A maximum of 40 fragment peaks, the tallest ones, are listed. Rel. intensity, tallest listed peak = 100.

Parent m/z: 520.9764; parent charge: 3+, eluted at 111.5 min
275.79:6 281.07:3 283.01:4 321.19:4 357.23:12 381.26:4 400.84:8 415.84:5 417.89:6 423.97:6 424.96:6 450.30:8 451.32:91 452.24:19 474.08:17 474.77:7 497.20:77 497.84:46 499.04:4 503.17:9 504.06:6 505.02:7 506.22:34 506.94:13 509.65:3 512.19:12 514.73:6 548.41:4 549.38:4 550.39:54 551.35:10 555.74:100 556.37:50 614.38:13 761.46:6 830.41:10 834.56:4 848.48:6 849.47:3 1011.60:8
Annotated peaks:
555.74  b7^2
451.32  y1
497.20  b6-H2O^2
550.39  y2
506.22  b6^2
452.24  y1 13C
357.23  y3^2
830.41  b5-H2O
551.35  y2 13C
400.84  y4^2
1011.60  b6
450.30  y5^2
275.79  y2^2
761.46  b4
848.48  b5
415.84  b5-H2O^2
381.26  b4^2
849.47  b5 13C
Peptide matches:
* (tmtpro)-EIDVSYVK(tmtpro) - 99%
Chemical formula: C59[13C]14H119N11[15N]4O21; Theoretical neutral mass: 1559.9056 Da; Mass error: +1.1 ppm; Backbone bonds with an ion: 5 of 7; Species: Homo sapiens; Precursor neutral mass: 1559.907 Da; Stretches of unproven order: E1-D3

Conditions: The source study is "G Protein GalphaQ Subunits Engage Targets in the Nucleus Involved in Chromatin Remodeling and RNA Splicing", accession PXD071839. Source organism: Homo sapiens. The enzyme used for digestion was trypsin. Spectra were acquired by CID fragmentation; the instrument was Orbitrap Fusion. Fragment masses are of low resolution, good to about 0.5 m/z.